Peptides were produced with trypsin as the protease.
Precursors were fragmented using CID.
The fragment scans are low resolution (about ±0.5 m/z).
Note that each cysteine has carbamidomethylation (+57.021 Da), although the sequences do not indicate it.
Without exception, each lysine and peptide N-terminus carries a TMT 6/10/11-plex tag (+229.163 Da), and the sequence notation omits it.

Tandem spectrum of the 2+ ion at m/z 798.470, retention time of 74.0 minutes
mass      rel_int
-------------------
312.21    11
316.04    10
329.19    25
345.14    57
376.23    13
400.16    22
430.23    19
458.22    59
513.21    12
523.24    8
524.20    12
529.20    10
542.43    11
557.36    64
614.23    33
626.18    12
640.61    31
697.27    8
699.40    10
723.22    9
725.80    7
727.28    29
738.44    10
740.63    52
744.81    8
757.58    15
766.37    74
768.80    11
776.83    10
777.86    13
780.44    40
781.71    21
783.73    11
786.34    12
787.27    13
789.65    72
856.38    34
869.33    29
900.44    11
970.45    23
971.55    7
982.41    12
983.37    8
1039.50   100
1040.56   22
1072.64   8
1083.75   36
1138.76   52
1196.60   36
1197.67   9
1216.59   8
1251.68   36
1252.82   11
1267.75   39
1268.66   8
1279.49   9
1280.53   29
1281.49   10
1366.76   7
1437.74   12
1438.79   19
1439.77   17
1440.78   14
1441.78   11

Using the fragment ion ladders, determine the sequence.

Since the precursor at m/z 798.470 has charge 2+, its neutral mass is 1594.925 Da.

The y-ion series, read from the C-terminus, with a start of 19.018 (water plus a proton):
y(n) 329.19: +310.17 = a gap consistent with F + Y, or M(+15.99) + Y
y(n) 400.16: +70.97 = A
y(n) 513.21: +113.05 = L/I
y(n) 740.63: +227.42 = a gap consistent with A + R, or L/I + N, or Q + V
y(n) 869.33: +128.70 = E
y(n) 982.41: +113.08 = L/I
y(n) 1039.50: +57.09 = G
y(n) 1138.76: +99.26 = V
y(n) 1251.68: +112.92 = L/I
Whole peptide (MH+) minus the last y ion: 344.25 = D with the terminal +229.16

b series | from N-terminus | start H+ (1.007):
b1 345.14: +344.13 = D with the terminal +229.16
b2 458.22: +113.08 = L/I
b3 557.36: +99.14 = V
b4 614.23: +56.87 = G
b5 727.28: +113.05 = L/I
b6 856.38: +129.10 = E
b7 970.45: +114.07 = N
b8 1083.75: +113.30 = L/I
b9 1196.60: +112.85 = L/I
b10 1267.75: +71.15 = A
Last b -> MH+ - H2O (whole peptide): 310.17 = a gap consistent with F + Y, or M(+15.99) + Y

From these steps alone: DLVGLENLLA(310.17 Da). L stands for leucine or isoleucine, which have the same mass.

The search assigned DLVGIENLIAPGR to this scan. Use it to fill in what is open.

The gap of 310.17 is PGR, calculated 310.175.
The whole peptide comes to 1594.925 Da, against 1594.925 measured.

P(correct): 99%
Interpreted peaks:
- y3, 329.19
- b1, 345.14
- y4, 400.16
- a2, 430.23
- b2, 458.22
- y5, 513.21
- a3, 529.20
- b3, 557.36
- b4, 614.23
- y6 or y12^2+, 626.18
- a5, 699.40
- b5, 727.28
- y7, 740.63
- precursor-H2O^2+, 789.65
- b6, 856.38
- y8, 869.33
- b7, 970.45
- b7 M+1, 971.55
- y9, 982.41
- y9 M+1, 983.37
- y10, 1039.50
- y10 M+1, 1040.56
- b8, 1083.75
- y11, 1138.76
- b9, 1196.60
- b9 M+1, 1197.67
- y12, 1251.68
- y12 M+1, 1252.82
- b10, 1267.75
- b10 M+1, 1268.66